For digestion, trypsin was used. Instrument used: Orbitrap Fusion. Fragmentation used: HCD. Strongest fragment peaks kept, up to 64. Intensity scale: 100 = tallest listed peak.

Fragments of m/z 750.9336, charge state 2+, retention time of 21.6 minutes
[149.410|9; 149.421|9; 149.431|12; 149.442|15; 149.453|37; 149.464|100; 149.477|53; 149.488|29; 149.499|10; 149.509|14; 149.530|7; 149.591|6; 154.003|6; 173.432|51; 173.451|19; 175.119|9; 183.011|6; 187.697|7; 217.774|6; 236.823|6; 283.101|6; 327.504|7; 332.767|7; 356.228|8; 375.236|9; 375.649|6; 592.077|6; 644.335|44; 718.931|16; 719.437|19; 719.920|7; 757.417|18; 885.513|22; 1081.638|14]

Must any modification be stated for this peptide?
Yes, the peptide is modified: oxidation on M4.

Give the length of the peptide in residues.
The peptide is 13 residues long.

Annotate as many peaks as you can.
175.119: y1 +R
375.236: y3 +TV
644.335: y6 +PGD
757.417: y7 +L
885.513: y8 +K
356.228: b3 +VKQ
1081.638: y10-CH4SO
718.931: p-CH4SO++
719.437: p-CH4SO++ isotope

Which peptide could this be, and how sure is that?
VKQM(ox)IKLPGDTVR
Confidence: very high

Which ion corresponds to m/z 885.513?
m/z 885.513 is y8: the last 8 residues (KLPGDTVR), charge 1+.

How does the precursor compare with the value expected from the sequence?
m/z (calc) = 750.9320; error = +2.2 ppm.